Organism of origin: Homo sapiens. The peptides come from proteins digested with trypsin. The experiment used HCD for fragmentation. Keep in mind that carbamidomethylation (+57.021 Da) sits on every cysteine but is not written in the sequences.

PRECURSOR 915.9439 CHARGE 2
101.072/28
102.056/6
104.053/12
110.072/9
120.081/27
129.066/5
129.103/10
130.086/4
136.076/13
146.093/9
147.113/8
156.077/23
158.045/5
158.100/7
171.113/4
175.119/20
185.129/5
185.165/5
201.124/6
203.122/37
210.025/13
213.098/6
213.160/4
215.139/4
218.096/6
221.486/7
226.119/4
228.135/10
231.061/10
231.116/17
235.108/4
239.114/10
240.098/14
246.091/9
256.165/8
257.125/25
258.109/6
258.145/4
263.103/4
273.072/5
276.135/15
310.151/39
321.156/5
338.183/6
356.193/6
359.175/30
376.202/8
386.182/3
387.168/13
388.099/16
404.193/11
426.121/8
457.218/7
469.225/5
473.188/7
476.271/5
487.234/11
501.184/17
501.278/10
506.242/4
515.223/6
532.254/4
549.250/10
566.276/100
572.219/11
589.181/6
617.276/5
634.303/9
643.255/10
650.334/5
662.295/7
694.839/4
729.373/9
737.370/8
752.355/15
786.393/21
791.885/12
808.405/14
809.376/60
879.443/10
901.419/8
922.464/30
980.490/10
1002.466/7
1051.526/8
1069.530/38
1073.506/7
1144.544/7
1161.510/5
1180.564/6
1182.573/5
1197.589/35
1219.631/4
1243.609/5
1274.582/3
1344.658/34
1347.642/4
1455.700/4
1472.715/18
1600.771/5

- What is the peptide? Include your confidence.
  MVQQFQFLGWPMYR (confidence 99%)

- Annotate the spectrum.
  101.07 [Imm-Q], 104.05 [Imm-M], 120.08 [Imm-F], 136.08 [Imm-Y], 171.11 [int. LG], 175.12 [y1], 203.12 [a2], 228.14 [int. VQ], 231.12 [b2], 257.13 [int. QQ], 276.14 [int. QF], 321.16 [y2-NH3], 338.18 [y2], 356.19 [int. VQQ], 359.18 [b3], 404.19 [int. QQF], 469.23 [y3], 487.23 [b4], 532.25 [int. QQFQ], 549.25 [y4-NH3], 566.28 [y4], 617.28 [b5-NH3], 634.30 [b5], 752.36 [y5], 809.38 [y6], 922.46 [y7], 1069.53 [y8], 1180.56 [y9-NH3], 1197.59 [y9], 1344.66 [y10], 1455.70 [y11-NH3], 1472.72 [y11], 1600.77 [y12]

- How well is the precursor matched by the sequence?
  With a calculated m/z of 915.9446, the error comes to -0.7 ppm.